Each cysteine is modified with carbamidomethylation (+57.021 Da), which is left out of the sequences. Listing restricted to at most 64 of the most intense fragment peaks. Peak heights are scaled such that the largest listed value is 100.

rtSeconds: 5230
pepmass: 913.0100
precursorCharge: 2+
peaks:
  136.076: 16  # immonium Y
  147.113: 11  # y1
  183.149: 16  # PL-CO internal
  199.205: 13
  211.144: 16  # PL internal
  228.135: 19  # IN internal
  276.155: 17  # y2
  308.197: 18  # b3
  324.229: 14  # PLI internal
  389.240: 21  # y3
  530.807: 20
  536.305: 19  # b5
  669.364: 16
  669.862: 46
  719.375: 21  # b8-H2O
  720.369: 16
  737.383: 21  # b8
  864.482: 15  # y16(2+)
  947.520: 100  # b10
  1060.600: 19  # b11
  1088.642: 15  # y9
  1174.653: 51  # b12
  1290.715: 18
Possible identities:
1) PPLIDGGSPIINYVIEK (prob. 0.99)
PTMs: none
Formula: C85H137N19O25
Precursor error: +1.2 ppm
Intensity explained: 76%
Protein: Titin (Ttn, A2ASS6)
Organism: Mus musculus
Measured neutral mass: 1824.005 Da
Cleavage: one end was not made by the enzyme
Order taken from the database: P2-L3, I4-D5, G6-S8, P9-I10, Y13-V14

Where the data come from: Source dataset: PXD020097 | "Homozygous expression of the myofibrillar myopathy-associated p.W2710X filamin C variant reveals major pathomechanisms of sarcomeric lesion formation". Taxonomy: Mus musculus. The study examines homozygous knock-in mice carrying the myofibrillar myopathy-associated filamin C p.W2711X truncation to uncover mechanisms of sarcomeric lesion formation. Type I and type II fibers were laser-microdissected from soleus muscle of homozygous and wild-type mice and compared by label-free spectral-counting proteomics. Recorded for this sample: material: soleus muscle fiber sarcoplasm, laser-microdissected; extract: tryptic digest. Peptides were produced with trypsin as the protease. The instrument used was Q Exactive.